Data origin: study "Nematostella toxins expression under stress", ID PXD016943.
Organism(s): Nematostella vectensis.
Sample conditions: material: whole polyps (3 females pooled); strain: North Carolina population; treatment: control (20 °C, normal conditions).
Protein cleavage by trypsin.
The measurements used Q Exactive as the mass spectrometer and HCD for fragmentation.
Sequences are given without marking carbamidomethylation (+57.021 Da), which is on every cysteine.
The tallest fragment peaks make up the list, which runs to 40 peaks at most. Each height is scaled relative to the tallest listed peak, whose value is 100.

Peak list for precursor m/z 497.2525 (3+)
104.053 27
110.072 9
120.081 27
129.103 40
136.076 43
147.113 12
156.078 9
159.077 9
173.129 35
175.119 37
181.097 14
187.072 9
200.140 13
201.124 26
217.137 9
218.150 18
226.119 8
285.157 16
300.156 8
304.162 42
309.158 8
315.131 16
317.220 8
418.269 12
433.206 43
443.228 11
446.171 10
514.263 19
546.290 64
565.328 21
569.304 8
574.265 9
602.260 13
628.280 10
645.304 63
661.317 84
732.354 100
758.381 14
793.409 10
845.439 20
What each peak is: 661.317 -> b6+, 546.290 -> b5+, 645.304 -> y11++, 433.206 -> b4+, 304.162 -> y2+, 175.119 -> y1+, 173.129 -> a2+, 104.053 -> immonium M, 201.124 -> b2+
Rank 1: SLTMLDNNPVTER
Reliability: fairly confident, 90%
PTMs: none
Molecular formula: C61H104N18O23S
Theoretical neutral mass: 1488.7242 Da
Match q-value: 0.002
Organism: Nematostella vectensis
Order not fixed by the main ion series: S1-L2, T3-M4, N7-T11